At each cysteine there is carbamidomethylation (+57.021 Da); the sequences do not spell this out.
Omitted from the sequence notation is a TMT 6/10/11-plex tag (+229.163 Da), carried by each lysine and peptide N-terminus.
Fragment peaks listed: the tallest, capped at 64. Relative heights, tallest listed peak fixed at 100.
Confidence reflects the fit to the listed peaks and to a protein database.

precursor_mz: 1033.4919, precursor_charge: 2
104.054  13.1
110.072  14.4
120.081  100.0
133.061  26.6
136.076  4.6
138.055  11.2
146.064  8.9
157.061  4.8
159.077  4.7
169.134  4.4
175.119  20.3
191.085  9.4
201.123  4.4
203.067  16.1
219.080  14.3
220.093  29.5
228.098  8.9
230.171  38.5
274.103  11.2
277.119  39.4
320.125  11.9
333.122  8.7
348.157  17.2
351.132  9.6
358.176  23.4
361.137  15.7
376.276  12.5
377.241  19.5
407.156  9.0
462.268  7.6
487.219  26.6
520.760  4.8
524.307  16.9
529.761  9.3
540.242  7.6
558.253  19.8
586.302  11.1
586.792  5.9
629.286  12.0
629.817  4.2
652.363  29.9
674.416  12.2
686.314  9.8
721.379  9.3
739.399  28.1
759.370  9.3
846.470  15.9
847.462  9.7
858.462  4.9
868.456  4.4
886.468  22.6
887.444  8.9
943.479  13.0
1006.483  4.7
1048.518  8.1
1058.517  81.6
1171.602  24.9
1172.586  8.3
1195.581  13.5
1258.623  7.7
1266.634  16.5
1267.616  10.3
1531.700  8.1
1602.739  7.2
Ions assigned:
mz,ion
133.061,y1+ +N
220.093,y2+ +S
351.132,y3+ +M
377.241,b1+ +F
524.307,b2+ +F
652.363,b3+ +Q
739.399,b4+ +S
886.468,b5+ +F
943.479,b6+ +G
1058.517,b7+ +D
1171.602,b8+ +L
1258.623,b9+ +S
1531.700,b12+ +SAD
1602.739,b13+ +A
203.067,y2-NH3+
333.122,y3-H2O+
721.379,b4-H2O+
868.456,b5-H2O+
159.077,int(SA)
191.085,int(MS-CO)
201.123,int(LS)
219.080,int(MS)
274.103,int(SAD)
320.125,int(FGD)
361.137,int(SSAD)
407.156,int(SFGD)
104.054,Imm-M
120.081,Imm-F
230.171,cleaved tag
Assignment: FFQSFGDLSSADAIMSN
Confidence: 0.99
Modified residues: only the fixed ones
Molecular formula: C89[13C]4H137N20[15N]O30S
Monoisotopic mass: 2064.9665 Da
Error: +1.3 ppm
Share of listed intensity explained: 59%
Bonds covered: 14 of 16
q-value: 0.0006
Protein: Globin A1 (GLNA1, M3WVZ4)
Location: 42-58
Protein's organism: Felis catus
Peptide ends: one end was not made by the enzyme
Order not shown by the fragments: S10-D12

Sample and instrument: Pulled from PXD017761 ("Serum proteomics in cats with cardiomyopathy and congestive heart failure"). In terms of species, the sample is from Felis catus. The sample: material: serum. The digestion used trypsin. Instrument | Q Exactive.